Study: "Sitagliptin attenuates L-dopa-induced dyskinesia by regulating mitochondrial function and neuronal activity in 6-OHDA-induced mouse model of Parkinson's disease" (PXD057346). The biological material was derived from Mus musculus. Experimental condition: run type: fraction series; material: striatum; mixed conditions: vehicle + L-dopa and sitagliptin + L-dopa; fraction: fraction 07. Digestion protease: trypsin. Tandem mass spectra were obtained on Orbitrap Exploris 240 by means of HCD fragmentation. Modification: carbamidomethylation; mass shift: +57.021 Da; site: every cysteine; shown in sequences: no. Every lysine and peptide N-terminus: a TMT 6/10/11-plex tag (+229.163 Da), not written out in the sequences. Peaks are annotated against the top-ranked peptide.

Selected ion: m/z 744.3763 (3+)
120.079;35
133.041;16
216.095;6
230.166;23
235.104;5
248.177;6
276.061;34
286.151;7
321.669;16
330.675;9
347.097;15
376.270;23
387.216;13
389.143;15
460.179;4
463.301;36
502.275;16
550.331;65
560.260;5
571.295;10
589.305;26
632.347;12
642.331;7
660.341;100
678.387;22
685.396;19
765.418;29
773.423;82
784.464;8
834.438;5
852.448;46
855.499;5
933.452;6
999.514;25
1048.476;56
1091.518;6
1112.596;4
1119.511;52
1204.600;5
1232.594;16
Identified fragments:
ion	m/z
imm F	120.079
imm C(cam)	133.041
internal QS	216.095
tag ion	230.166
internal FS	235.104
internal CD	276.061
internal CDA	347.097
y1	376.270
internal LCD	389.143
internal ALCD	460.179
y2	463.301
b3	502.275
y3	550.331
b4-H2O	571.295
b4	589.305
a5	632.347
b5-H2O	642.331
b5	660.341
y4	678.387
y5	765.418
b6	773.423
y6-H2O	834.438
y6	852.448
b7	933.452
y7	999.514
b8	1048.476
a9	1091.518
y8	1112.596
b9	1119.511
a10	1204.600
b10	1232.594
Likeliest peptide: SGQSALCDALFSSQSSK (confidence 99%)
Modified residues: only the fixed ones | Formula: C88[13C]8H157N23[15N]2O33S | Theoretical neutral mass: 2230.1305 Da | Mass error: -10.5 ppm | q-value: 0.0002 | Protein match: E3 SUMO-protein ligase RanBP2 (Ranbp2, Q9ERU9) | Location: 380-396 | Residues whose order the peaks leave open: S1-Q3